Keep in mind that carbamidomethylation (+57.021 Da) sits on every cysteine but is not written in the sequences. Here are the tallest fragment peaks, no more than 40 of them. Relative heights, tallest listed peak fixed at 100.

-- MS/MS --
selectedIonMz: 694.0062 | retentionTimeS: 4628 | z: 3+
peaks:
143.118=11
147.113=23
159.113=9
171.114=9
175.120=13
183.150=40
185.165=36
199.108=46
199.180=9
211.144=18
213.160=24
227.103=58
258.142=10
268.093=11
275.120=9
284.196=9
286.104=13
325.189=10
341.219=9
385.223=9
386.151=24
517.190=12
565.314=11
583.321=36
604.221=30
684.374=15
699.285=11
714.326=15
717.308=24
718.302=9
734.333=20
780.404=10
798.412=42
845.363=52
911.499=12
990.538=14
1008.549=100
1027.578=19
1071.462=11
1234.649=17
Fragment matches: y1 147.113, y3 385.223, y5 583.321, y6 684.374, y7 798.412, y8 911.499, y9 1008.549, y11 1234.649, b4 517.190, b5 604.221, b6 717.308, b7 845.363, b9 1071.462, y5-H2O 565.314, y7-H2O 780.404, y9-H2O 990.538, TP-CO internal 171.114, PI-CO internal 183.150, TP internal 199.108, PI internal 211.144, PE internal 227.103, PIN internal 325.189, PCQ internal 386.151, PCQSLQ internal 714.326
Match: MPCQSLQPEPINTPTHTK isolated at M+1 (90%)
PTMs: only the fixed ones; Formula: C88H143N25O29S2; Calculated monoisotopic mass: 2077.9925 Da; Share of listed intensity explained: 74%; Cleavages seen: 11 of 17; Precursor neutral mass: 2078.997 Da (M+1 peak)

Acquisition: Source organism: Homo sapiens. Cleaved with trypsin. How were the ions fragmented? By HCD.